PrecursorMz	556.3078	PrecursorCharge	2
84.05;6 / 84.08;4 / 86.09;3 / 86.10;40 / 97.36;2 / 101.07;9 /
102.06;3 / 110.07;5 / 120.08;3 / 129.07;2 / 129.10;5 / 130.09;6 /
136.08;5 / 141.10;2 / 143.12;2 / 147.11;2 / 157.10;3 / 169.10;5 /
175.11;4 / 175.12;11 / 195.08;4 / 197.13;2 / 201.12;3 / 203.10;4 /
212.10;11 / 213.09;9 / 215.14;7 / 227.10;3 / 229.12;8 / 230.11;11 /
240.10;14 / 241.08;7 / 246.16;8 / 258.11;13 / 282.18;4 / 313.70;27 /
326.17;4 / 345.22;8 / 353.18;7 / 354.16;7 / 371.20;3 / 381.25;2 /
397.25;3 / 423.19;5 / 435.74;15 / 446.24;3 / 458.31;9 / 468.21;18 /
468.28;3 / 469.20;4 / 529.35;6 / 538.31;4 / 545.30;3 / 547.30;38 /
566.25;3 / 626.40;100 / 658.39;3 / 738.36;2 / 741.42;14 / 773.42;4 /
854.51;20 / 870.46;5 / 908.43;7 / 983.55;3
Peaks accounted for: 175.12 -> y1 +R, 246.16 -> y2 +A, 345.22 -> y3 +V, 458.31 -> y4 +L, 529.35 -> y5 +A, 626.40 -> y6 +P, 313.70 -> y6^2, 741.42 -> y7 +D, 854.51 -> y8 +L, 983.55 -> y9 +E, 258.11 -> b2 +QE, 371.20 -> b3 +L, 240.10 -> b2-18, 241.08 -> b2-17, 353.18 -> b3-18, 354.16 -> b3-17, 468.21 -> b4-18, 566.25 -> b5-17, 101.07 -> a1, 230.11 -> a2, 547.30 -> p-18^2, 141.10 -> internal PA-28, 169.10 -> internal PA, 201.12 -> internal LD-28, 213.09 -> internal DP, 229.12 -> internal LD, 282.18 -> internal PAL, 326.17 -> internal LDP, 381.25 -> internal PALV, 86.10 -> imm. L/I
Ranked matches:
  QELDPALVAR - 99%
PTMs: none
Elemental formula: C48H82N14O16
Calculated monoisotopic mass: 1110.6033 Da
Matched intensity: 74%
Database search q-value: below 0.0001
Source protein: Iminosuccinate reductase (bhcD, A1B8Z0)
Neutral mass: 1110.601 Da
Order not fixed by the main ion series: none

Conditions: The sample analysed here came from Paracoccus denitrificans SD1. The sample: material: cells. The digesting enzyme was trypsin. Acquired on Orbitrap Exploris 480 with HCD.